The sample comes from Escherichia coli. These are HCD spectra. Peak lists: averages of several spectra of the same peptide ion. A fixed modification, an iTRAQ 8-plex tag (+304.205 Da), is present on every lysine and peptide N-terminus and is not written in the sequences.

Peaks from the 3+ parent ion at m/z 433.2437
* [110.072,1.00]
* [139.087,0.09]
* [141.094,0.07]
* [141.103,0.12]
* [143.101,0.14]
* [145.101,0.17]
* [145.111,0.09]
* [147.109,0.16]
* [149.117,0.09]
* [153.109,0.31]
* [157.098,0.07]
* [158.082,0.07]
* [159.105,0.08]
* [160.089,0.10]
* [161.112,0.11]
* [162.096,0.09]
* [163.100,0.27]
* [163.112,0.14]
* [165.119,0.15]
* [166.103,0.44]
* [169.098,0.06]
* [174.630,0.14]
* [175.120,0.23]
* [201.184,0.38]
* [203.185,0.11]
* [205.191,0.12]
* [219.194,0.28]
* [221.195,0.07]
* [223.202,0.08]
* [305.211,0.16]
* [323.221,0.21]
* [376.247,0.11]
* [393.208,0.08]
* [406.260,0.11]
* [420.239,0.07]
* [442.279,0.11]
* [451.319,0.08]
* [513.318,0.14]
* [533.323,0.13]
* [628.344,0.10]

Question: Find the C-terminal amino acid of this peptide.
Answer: R (arginine).

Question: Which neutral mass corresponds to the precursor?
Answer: From (m/z − 1.00728) × 3 we get 1296.709 Da.

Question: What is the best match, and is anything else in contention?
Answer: EVHDAPAVR
Certainty: 99%

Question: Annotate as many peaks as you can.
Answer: 110.072 is imm. H; 175.120 is y1+; 305.211 is tag ion; 393.208 is b4++; 406.260 is a1+; 442.279 is y4+; 513.318 is y5+; 533.323 is b2+; 628.344 is y6+

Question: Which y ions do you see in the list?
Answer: y1, y4, y5 and y6.

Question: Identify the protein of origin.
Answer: Phospholipase A1 (pldA, P0A921), residues 27 to 35.

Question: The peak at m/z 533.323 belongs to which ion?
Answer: m/z 533.323 is due to b2+, that is, the first 2 residues (EV), charge 1+.

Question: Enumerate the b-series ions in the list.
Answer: b2 and b4.